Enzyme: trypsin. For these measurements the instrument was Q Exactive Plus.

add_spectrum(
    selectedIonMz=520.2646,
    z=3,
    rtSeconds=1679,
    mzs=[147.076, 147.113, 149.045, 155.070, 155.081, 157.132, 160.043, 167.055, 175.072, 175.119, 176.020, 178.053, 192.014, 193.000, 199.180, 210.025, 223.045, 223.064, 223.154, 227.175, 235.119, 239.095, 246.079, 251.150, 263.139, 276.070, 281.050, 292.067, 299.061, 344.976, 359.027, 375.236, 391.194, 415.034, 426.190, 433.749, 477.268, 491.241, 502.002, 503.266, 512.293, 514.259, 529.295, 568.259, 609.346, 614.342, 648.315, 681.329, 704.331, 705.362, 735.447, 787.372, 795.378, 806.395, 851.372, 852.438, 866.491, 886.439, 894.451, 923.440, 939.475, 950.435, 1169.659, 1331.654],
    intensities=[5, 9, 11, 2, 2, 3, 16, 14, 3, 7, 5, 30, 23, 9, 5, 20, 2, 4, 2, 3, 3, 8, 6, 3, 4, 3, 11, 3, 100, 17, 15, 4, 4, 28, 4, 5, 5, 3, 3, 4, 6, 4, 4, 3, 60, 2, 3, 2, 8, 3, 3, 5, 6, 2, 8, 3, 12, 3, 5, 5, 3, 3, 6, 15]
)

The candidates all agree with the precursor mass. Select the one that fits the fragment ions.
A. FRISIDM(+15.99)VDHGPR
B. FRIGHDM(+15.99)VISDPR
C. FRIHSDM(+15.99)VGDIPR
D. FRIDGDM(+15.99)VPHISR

Candidate D: FRIDGDM(+15.99)VPHISR.

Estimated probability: 99%
Ion assignments: y1 175.119, y3 375.236, y4 512.293, y5 609.346, y9²⁺ 514.259, b6 704.331, b7 851.372, b7²⁺ 426.190, b8 950.435, b7-CH4SO 787.372, b8-CH4SO 886.439